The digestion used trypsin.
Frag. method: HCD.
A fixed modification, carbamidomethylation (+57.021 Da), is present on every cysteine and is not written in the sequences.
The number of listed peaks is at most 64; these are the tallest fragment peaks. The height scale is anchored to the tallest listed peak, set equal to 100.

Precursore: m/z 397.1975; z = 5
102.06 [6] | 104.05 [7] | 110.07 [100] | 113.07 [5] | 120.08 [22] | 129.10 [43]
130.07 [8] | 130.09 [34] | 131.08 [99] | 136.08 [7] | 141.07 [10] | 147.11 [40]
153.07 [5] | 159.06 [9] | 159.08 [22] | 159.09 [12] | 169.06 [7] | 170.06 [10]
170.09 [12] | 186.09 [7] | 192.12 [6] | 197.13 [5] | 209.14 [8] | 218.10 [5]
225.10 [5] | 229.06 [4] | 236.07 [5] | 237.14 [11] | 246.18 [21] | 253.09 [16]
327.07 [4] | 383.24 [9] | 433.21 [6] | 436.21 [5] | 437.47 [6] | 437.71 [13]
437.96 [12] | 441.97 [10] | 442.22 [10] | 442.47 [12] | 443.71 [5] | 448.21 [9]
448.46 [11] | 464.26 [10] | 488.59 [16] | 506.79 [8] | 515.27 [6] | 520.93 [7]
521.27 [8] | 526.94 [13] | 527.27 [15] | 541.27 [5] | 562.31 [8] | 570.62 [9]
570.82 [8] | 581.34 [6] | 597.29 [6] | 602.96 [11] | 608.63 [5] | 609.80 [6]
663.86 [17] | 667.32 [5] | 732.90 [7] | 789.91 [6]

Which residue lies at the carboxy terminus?
That is lysine (K).

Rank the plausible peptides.
SANMDHWQQRFPTHVK
Assignment confidence: confident

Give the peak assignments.
147.11 -> y(1), 246.18 -> y(2), 383.24 -> y(3), 192.12 -> y(3)^2, 581.34 -> y(5), 506.79 -> y(8)^2, 570.82 -> y(9)^2, 663.86 -> y(10)^2, 488.59 -> y(11)^3, 789.91 -> y(12)^2, 526.94 -> y(12)^3, 570.62 -> y(13)^3, 608.63 -> y(14)^3, 159.08 -> b(2), 129.10 -> y(1)-H2O, 130.09 -> y(1)-NH3, 562.31 -> y(9)-NH3^2, 141.07 -> b(2)-H2O, 131.08 -> a(2), 186.09 -> int AN, 209.14 -> int HV-CO, 225.10 -> int DH-CO, 237.14 -> int HV, 253.09 -> int DH, 104.05 -> imm M, 110.07 -> imm H, 120.08 -> imm F, 159.09 -> imm W, 527.27 -> y(12)^3 isotope

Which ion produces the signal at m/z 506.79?
Identity of m/z 506.79: y(8)^2 - the last 8 residues (QRFPTHVK), charge 2+.

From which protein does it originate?
Methionine adenosyltransferase 2 subunit beta (MAT2B, Q9NZL9), residues 210 to 225.

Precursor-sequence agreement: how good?
With a calculated m/z of 397.1948, the error comes to +6.8 ppm.